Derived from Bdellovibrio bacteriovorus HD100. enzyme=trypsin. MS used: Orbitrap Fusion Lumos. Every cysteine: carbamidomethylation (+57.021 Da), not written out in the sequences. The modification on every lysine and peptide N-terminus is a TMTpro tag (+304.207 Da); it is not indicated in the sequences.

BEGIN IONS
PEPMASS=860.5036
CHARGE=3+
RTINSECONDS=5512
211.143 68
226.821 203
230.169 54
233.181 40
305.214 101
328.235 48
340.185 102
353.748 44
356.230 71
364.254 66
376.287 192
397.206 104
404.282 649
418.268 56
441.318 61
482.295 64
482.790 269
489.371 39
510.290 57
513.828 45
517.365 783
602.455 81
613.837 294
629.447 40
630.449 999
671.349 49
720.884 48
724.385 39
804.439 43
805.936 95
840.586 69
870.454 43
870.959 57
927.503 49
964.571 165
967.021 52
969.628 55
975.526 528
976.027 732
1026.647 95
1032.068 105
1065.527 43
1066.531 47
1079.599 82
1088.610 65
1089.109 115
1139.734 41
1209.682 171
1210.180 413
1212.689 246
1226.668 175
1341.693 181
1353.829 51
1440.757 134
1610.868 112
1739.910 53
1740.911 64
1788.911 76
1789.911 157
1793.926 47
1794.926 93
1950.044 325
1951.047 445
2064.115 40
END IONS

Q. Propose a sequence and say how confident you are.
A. VIIPLEGLVDFDEEVKR - 99%

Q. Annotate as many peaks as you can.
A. {"211.143": "internal-IP", "305.214": "intact tag", "340.185": "internal-PLE", "353.748": "y3++", "376.287": "a1+", "397.206": "internal-PLEG", "404.282": "b1+", "418.268": "y4++", "482.790": "y5++", "489.371": "a2+", "510.290": "internal-PLEGL", "517.365": "b2+", "602.455": "a3+", "613.837": "y7++", "630.449": "b3+", "671.349": "y8++", "720.884": "y9++", "805.936": "y11++", "840.586": "b5+", "870.454": "y12++", "870.959": "y12++ 13C", "964.571": "y5+", "967.021": "y14-NH3++", "969.628": "b6+", "975.526": "y14++", "976.027": "y14++ 13C", "1026.647": "b7+", "1032.068": "y15++", "1079.599": "y6+", "1088.610": "y16++", "1089.109": "y16++ 13C", "1139.734": "b8+", "1226.668": "y7+", "1341.693": "y8+", "1353.829": "b10+", "1440.757": "y9+", "1610.868": "y11+", "1739.910": "y12+", "1740.911": "y12+ 13C", "1950.044": "y14+", "1951.047": "y14+ 13C"}

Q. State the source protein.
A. Valine--tRNA ligase (valS, Q6MQK8), residues 820 to 836.

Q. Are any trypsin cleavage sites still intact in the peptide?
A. Cleavage was missed after K16, for a total of 1.